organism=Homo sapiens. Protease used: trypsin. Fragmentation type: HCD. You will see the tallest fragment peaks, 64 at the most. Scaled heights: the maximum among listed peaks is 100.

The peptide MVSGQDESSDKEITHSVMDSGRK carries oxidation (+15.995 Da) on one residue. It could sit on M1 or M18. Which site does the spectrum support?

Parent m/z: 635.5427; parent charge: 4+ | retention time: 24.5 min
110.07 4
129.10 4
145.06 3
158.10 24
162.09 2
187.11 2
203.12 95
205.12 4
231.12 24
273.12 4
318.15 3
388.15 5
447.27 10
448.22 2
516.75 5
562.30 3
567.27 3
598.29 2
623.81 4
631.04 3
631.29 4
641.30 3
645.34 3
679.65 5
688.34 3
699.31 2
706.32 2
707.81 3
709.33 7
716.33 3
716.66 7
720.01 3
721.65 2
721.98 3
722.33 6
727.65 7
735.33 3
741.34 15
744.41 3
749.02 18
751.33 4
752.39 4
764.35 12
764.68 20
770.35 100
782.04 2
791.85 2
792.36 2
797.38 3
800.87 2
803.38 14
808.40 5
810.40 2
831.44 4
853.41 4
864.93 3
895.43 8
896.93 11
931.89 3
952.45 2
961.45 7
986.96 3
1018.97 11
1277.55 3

The evidence from b2 at 231.12, y20³⁺ at 741.34 and y21³⁺ at 770.35 fits M18 and not M1. MVSGQDESSDKEITHSVM[+15.9949]DSGRK, with M18 as the site.

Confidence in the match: very high, 99%
Labelled peaks:
m/z 447.27: y4
m/z 562.30: y5
m/z 709.33: y6
m/z 808.40: y7
m/z 895.43: y8
m/z 448.22: y8²⁺
m/z 516.75: y9²⁺
m/z 567.27: y10²⁺
m/z 688.34: y12²⁺
m/z 752.39: y13²⁺
m/z 853.41: y15²⁺
m/z 896.93: y16²⁺
m/z 598.29: y16³⁺
m/z 961.45: y17²⁺
m/z 641.30: y17³⁺
m/z 1018.97: y18²⁺
m/z 679.65: y18³⁺
m/z 722.33: y19³⁺
m/z 741.34: y20³⁺
m/z 770.35: y21³⁺
m/z 803.38: y22³⁺
m/z 231.12: b2
m/z 318.15: b3
m/z 129.10: y1-H2O
m/z 645.34: y6-CH4SO
m/z 831.44: y8-CH4SO
m/z 864.93: y16-CH4SO²⁺
m/z 952.45: y17-H2O²⁺
m/z 986.96: y18-CH4SO²⁺
m/z 203.12: a2
m/z 631.04: parent-H2O⁴⁺
m/z 631.29: parent-NH3⁴⁺
m/z 145.06: int(SG)
m/z 187.11: int(VS)
m/z 273.12: int(SGQ)
m/z 388.15: int(SGQD)
m/z 110.07: imm H